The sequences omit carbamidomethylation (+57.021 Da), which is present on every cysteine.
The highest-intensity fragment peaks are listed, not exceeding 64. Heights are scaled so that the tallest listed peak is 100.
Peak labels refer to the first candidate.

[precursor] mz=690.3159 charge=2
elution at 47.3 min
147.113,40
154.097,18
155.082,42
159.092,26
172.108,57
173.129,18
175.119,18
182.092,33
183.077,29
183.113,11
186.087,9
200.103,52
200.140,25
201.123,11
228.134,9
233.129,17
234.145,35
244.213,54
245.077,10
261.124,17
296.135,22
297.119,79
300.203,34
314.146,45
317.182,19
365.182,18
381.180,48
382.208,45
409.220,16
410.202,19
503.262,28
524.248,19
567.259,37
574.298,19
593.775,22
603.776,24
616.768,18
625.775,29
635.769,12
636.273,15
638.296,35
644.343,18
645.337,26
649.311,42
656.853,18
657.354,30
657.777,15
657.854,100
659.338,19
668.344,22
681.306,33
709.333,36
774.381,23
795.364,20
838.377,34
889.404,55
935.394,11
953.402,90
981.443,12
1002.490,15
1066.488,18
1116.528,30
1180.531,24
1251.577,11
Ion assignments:
m/z 953.402: y8+
m/z 297.119: b3-NH3+
m/z 172.108: a2+
m/z 889.404: y8-CH4SO+
m/z 200.103: b2+
m/z 381.180: y3+
m/z 314.146: b3+
m/z 147.113: y1+
m/z 567.259: y4+
m/z 709.333: y6+
m/z 234.145: y2+
m/z 638.296: y5+
m/z 838.377: y7+
m/z 182.092: b2-H2O+
m/z 681.306: precursor-H2O++
m/z 1116.528: y10-CH4SO+
m/z 183.077: b2-NH3+
m/z 503.262: y4-CH4SO+
m/z 645.337: y6-CH4SO+
m/z 159.092: imm W
m/z 200.140: internal NI-CO
m/z 1180.531: y10+
m/z 774.381: y7-CH4SO+
m/z 296.135: b3-H2O+
m/z 795.364: b8-H2O+
m/z 524.248: b5-H2O+
m/z 317.182: y3-CH4SO+
m/z 410.202: b4-NH3+
m/z 574.298: y5-CH4SO+
m/z 1066.488: y9+
m/z 409.220: b4-H2O+
m/z 1002.490: y9-CH4SO+
m/z 981.443: b9-H2O+
m/z 935.394: y8-H2O+
m/z 1251.577: y11+
m/z 245.077: internal DE
m/z 228.134: internal NI
m/z 186.087: internal AN
Match: QANIDEAAWM[Oxidation]SK (secure)
Modified residues: oxidation on M10
Chemical formula: C58H90N16O21S
Theoretical neutral mass: 1378.6187 Da
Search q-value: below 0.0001
Neutral mass: 1378.617 Da
Residues whose order the peaks leave open: none

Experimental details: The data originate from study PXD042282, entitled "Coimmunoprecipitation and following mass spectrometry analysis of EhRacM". Species sampled: Entamoeba histolytica HM-1:IMSS. Sample details: strain: HM-1:IMSS; material: trophozoites; genotype: HA-EhRacM overexpression; treatment: DSP crosslinking; medium: BIS medium; extract: anti-HA co-immunoprecipitation eluate. Protein cleavage by trypsin. The experiment used Orbitrap Fusion Lumos as its mass spectrometer.